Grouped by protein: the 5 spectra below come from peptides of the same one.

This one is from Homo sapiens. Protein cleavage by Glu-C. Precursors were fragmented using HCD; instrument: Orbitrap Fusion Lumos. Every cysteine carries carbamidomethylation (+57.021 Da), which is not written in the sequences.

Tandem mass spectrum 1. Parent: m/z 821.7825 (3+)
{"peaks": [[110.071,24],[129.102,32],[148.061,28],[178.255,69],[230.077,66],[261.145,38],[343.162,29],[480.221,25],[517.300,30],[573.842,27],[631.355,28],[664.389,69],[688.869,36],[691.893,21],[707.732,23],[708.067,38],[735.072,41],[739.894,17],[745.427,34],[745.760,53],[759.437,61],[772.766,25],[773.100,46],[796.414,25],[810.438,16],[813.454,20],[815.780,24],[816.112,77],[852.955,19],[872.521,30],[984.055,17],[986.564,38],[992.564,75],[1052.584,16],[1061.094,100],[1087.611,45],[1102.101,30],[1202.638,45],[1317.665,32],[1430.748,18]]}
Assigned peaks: imm H at 110.071 | y1 at 148.061 | b2 at 230.077 | y2 at 261.145 | b3 at 343.162 | b4 at 480.221 | b9^2 at 517.300 | b10^2 at 573.842 | b11^2 at 631.355 | b12^2 at 688.869 | y18^3 at 707.732 | y18^3+i at 708.067 | y19^3 at 745.427 | y19^3+i at 745.760 | y6 at 759.437 | b14^2 at 796.414 | precursor-H2O^3 at 815.780 | precursor-NH3^3 at 816.112 | b15^2 at 852.955 | y7 at 872.521 | y17-NH3^2 at 984.055 | y8 at 986.564 | y17^2 at 992.564 | y18-NH3^2 at 1052.584 | y18^2 at 1061.094 | y9 at 1087.611 | b19^2 at 1102.101 | y10 at 1202.638 | y11 at 1317.665 | y12 at 1430.748
Best hit: NDIHGLRKVIDDTNITRLQLE
Reliability: confident
Runners-up: none in contention

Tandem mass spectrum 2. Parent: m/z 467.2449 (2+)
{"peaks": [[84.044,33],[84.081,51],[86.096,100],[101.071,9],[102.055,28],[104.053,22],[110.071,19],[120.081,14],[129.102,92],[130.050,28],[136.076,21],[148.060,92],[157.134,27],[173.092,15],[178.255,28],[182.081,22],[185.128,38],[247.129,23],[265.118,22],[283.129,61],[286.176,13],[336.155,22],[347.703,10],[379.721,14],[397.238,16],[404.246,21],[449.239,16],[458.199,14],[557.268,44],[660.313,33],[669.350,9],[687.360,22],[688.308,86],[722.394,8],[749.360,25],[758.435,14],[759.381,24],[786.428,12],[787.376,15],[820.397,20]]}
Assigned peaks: imm E-H2O at 84.044 | imm L/I at 86.096 | imm Q at 101.071 | imm E at 102.055 | imm M at 104.053 | y1-H2O at 130.050 | y1 at 148.060 | a2 at 157.134 | b2 at 185.128 | y2 at 247.129 | b6-H2O at 669.350 | b6 at 687.360 | y6 at 749.360 | a7 at 758.435 | b7 at 786.428 | y7 at 820.397
Best hit: LAMRQSVE
Reliability: confident
Runners-up: none in contention

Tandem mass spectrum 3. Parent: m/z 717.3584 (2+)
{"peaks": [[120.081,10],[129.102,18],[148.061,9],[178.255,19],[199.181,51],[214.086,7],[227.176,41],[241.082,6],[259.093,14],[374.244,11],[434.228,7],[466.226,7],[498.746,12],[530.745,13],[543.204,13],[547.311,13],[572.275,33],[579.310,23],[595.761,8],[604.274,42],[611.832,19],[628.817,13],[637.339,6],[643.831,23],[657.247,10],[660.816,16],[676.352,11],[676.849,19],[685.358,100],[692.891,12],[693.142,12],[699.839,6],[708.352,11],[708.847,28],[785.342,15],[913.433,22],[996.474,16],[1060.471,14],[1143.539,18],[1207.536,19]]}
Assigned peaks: imm F at 120.081 | y1 at 148.061 | a2 at 199.181 | b2 at 227.176 | y2-H2O at 259.093 | b3 at 374.244 | y8^2 at 530.745 | y4 at 543.204 | y9-CH4SO^2 at 572.275 | b9^2 at 579.310 | y9-NH3^2 at 595.761 | y9^2 at 604.274 | y10-CH4SO^2 at 628.817 | b10^2 at 643.831 | y5 at 657.247 | y10^2 at 660.816 | precursor-CH4SO^2 at 685.358 | precursor-H2O^2 at 708.352 | precursor-NH3^2 at 708.847 | y6 at 785.342 | y7 at 913.433 | y8-CH4SO at 996.474 | y8 at 1060.471 | y9-CH4SO at 1143.539 | y9 at 1207.536
Best hit: LLFM[Oxidation]KKNHEEE
Reliability: confident
Runners-up: none in contention

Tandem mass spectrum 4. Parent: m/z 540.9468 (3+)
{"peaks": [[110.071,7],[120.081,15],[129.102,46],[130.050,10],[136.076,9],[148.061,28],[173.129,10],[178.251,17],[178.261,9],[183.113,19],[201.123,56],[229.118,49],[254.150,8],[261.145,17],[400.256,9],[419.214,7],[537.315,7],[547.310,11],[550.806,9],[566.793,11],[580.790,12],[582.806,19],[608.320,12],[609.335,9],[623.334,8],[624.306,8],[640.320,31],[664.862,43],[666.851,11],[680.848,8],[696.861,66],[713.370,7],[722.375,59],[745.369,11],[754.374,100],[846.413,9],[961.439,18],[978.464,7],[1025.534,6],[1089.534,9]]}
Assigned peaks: y1-H2O at 130.050 | y1 at 148.061 | a2 at 201.123 | b2 at 229.118 | y2 at 261.145 | int. LKAS at 400.256 | y4 at 419.214 | y5 at 547.310 | y10-CH4SO^2 at 550.806 | y10^2 at 582.806 | y11-CH4SO^2 at 608.320 | y11^2 at 640.320 | y12-CH4SO^2 at 664.862 | b12^2 at 680.848 | y12^2 at 696.861 | y13-CH4SO^2 at 722.375 | y13-H2O^2 at 745.369 | y13^2 at 754.374 | b8 at 961.439
Best hit: IDLDSM[Oxidation]RNLKASLE
Reliability: confident
Runners-up: none in contention

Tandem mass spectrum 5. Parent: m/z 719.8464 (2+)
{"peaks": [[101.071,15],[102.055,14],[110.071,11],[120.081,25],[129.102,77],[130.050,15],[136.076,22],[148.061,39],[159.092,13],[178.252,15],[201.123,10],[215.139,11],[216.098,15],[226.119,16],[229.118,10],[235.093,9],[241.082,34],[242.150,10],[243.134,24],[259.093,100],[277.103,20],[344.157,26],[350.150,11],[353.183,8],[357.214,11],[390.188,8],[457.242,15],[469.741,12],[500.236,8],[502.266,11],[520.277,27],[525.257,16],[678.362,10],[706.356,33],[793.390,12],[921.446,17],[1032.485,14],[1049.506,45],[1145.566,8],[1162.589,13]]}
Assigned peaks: imm Q at 101.071 | imm E at 102.055 | y1-H2O at 130.050 | imm Y at 136.076 | y1 at 148.061 | imm W at 159.092 | a2 at 201.123 | int. IE-CO at 215.139 | int. SQ at 216.098 | b2 at 229.118 | int. QI at 242.150 | int. IE at 243.134 | y2-H2O at 259.093 | y2 at 277.103 | int. SQQ at 344.157 | int. YW at 350.150 | b3 at 357.214 | y3 at 390.188 | int. SQQI at 457.242 | y4-H2O at 500.236 | b4-H2O at 502.266 | b4 at 520.277 | b8^2 at 525.257 | a5 at 678.362 | b5 at 706.356 | b6 at 793.390 | b7 at 921.446 | b8-NH3 at 1032.485 | b8 at 1049.506 | b9-NH3 at 1145.566 | b9 at 1162.589
Best hit: LDKYWSQQIEE
Reliability: confident
Runners-up: none in contention

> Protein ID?
Keratin, type I cytoskeletal 18 (KRT18, P05783).

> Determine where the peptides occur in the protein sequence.
LAMRQSVE (172-179), NDIHGLRKVIDDTNITRLQLE (180-200), LLFMKKNHEEE (210-220), LDKYWSQQIEE (267-277), IDLDSMRNLKASLE (308-321).

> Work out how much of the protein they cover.
The peptides cover 65 of the 430 residues, i.e. 15%.